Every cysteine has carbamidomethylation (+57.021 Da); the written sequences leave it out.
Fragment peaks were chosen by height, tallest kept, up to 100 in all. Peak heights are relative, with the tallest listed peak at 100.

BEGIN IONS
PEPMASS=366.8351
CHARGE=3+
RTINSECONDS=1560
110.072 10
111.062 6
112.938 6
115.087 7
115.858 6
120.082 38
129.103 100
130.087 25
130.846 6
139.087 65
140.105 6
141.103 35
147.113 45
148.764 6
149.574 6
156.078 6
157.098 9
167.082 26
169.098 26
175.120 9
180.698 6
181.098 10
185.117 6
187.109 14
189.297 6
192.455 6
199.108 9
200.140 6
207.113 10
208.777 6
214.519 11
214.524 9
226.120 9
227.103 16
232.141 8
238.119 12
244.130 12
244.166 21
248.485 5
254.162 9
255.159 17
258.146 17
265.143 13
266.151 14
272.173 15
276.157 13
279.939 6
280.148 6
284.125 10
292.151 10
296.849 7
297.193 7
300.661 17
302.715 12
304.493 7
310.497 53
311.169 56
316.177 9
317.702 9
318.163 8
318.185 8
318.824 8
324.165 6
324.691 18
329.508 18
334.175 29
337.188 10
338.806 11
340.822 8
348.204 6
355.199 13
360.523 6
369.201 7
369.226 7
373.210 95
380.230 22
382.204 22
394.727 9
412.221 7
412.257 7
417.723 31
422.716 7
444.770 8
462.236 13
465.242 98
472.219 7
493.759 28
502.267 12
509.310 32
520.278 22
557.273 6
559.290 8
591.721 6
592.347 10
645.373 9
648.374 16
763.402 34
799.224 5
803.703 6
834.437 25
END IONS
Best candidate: S[Phospho]PADKFPEK - secure
Modified residues: phosphorylation on S1
Calculated monoisotopic mass: 1097.4794 Da
Precursor mass error: +3.7 ppm
Intensity explained: 43%
Backbone bonds with an ion: 8 of 8
Order taken from the database: none
Annotated peaks: y1-H2O 129.10, y3 373.21, y8^3+ 311.17, y1 147.11, imm(F) 120.08, y6 763.40, y7^2+ 417.72, precursor-H3PO4^3+ 334.18, b2-H3PO4 167.08, y1-NH3 130.09, y7 834.44, y4 520.28, y6^2+ 382.20, y5^2+ 324.69, y2-H2O 258.15, y5 648.37, y3^2+ 187.11, y3-H2O 355.20, y2 276.16, ADKF internal 462.24, y4-H2O 502.27, b3-H3PO4 238.12, PAD internal 284.13, y5-NH3^2+ 316.18, PADKF internal 559.29, PADK internal 412.22

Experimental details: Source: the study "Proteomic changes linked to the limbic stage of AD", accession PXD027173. Organism(s): Homo sapiens. Sample details: material: brain tissue, perirhinal cortex; clinical group: Alzheimer's disease (Braak stage III-IV); extract: Fe(III)-IMAC phosphopeptide enrichment. The peptides result from digestion with trypsin. Precursors were fragmented using HCD; instrument: Q Exactive HF.